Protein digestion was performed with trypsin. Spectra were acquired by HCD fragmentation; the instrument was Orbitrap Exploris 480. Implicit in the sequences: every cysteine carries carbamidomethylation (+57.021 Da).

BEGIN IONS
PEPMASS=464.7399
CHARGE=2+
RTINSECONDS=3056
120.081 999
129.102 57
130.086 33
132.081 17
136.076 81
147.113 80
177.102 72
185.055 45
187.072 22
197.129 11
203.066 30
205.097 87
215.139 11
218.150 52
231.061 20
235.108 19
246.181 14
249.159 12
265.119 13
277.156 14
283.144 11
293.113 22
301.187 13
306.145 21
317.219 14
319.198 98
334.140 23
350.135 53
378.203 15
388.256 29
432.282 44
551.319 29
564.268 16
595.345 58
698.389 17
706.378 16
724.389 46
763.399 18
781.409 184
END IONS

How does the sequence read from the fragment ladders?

The neutral mass of the precursor (m/z 464.7399, 2+) is 927.465 Da.

y ladder (C-terminus first), start = water + proton (19.018):
y1 147.113: +128.095 = K
y2 218.150: +71.037 = A
y3 319.198: +101.048 = T
y4 432.282: +113.084 = L/I
y5 595.345: +163.063 = Y
y6 724.389: +129.044 = E
y7 781.409: +57.020 = G
From: last y ion; to: whole peptide (MH+); difference: 147.06 = F

b series (read from the N-terminus; start 1.007, a proton):
b2 205.097: +204.090 = a gap, perhaps F + G
b3 334.140: +129.043 = E

The peptide comes out as FGEYLTAK, calculated mass 927.470 Da. These steps cannot tell L from I.

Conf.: high, 90%
Peaks accounted for: y1 +K = 147.113, y2 +A = 218.150, y3 +T = 319.198, y4 +L = 432.282, y5 +Y = 595.345, y6 +E = 724.389, y7 +G = 781.409, b2 +FG = 205.097, b3 +E = 334.140, y1-H2O = 129.102, y1-NH3 = 130.086, y3-H2O = 301.187, y6-H2O = 706.378, y7-H2O = 763.399, a2 = 177.102, a3 = 306.145, int. GE = 187.072, int. LT-H2O = 197.129, int. LT = 215.139, int. YL-CO = 249.159, int. EY-CO = 265.119, int. YL = 277.156, int. EY = 293.113, int. GEY = 350.135, int. YLT = 378.203, immonium F = 120.081, immonium Y = 136.076